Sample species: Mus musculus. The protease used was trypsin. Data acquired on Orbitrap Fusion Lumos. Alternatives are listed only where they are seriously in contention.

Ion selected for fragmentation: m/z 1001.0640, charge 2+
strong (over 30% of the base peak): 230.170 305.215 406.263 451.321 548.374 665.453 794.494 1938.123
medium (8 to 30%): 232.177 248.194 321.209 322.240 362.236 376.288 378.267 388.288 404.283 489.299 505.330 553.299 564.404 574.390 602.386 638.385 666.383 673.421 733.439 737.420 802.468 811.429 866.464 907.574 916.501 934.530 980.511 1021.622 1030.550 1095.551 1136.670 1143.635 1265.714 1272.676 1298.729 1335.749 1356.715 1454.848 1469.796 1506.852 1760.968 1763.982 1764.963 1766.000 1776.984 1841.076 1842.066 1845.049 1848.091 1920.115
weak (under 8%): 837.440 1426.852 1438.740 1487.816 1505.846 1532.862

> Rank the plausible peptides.
[+304.2071]-TM[+15.9949]LAENNLETLK[+304.2071]
Posterior probability: 99%
Other possibilities: none found

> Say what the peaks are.
y1+ at 451.321 | intact tag at 305.215 | b1+ at 406.263 | y3+ at 665.453 | y4+ at 794.494 | y2+ at 564.404 | b2-CH4SO+ at 489.299 | b9-CH4SO+ at 1272.676 | b3-CH4SO+ at 602.386 | b7-CH4SO+ at 1030.550 | b4-CH4SO+ at 673.421 | b2+ at 553.299 | y6+ at 1021.622 | b8-CH4SO+ at 1143.635 | b3+ at 666.383 | b5-CH4SO+ at 802.468 | b4+ at 737.420 | a1+ at 378.267 | b6-CH4SO+ at 916.501 | y9+ at 1335.749 | b5+ at 866.464 | a3+ at 638.385 | y5+ at 907.574 | b6+ at 980.511